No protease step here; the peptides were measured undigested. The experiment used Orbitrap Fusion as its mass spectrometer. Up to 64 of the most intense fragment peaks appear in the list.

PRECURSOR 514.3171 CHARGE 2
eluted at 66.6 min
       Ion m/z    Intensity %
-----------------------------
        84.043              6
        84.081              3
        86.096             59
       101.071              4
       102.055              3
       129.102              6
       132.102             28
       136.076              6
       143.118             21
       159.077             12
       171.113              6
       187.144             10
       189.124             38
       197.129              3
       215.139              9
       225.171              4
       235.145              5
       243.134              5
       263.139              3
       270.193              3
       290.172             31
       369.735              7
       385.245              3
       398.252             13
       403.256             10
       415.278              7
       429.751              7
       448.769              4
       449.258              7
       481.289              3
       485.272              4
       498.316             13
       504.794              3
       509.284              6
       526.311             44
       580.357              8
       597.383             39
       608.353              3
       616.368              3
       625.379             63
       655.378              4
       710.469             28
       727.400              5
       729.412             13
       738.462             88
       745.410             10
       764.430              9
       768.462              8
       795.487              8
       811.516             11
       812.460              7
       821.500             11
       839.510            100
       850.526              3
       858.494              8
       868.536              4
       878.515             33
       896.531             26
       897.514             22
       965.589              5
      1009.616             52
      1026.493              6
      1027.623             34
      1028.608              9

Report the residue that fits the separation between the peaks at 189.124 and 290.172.
Delta = 101.048; match: threonine (T) (residue mass 101.048).

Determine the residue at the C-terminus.
The residue is leucine or isoleucine (L/I).

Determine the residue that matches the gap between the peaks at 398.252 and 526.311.
gap=128.059; residue=glutamine (Q); residue mass=128.059

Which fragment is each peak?
- 84.043: immonium Q-17
- 86.096: immonium L/I
- 101.071: immonium Q
- 132.102: y1
- 159.077: int. TG
- 171.113: y2-18
- 187.144: int. LT-28
- 189.124: y2
- 197.129: int. LT-18
- 215.139: int. LT
- 270.193: b2
- 290.172: y3
- 369.735: b6^2
- 385.245: y4-18
- 398.252: b3
- 403.256: y4
- 448.769: b8^2
- 498.316: a4
- 509.284: b4-17
- 526.311: b4
- 597.383: a5
- 608.353: b5-17
- 625.379: b5
- 710.469: a6
- 738.462: b6
- 811.516: a7
- 821.500: b7-18
- 839.510: b7
- 868.536: a8
- 878.515: b8-18
- 896.531: b8
- 1027.623: precursor

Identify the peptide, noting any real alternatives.
RLQQVLTGL, 99%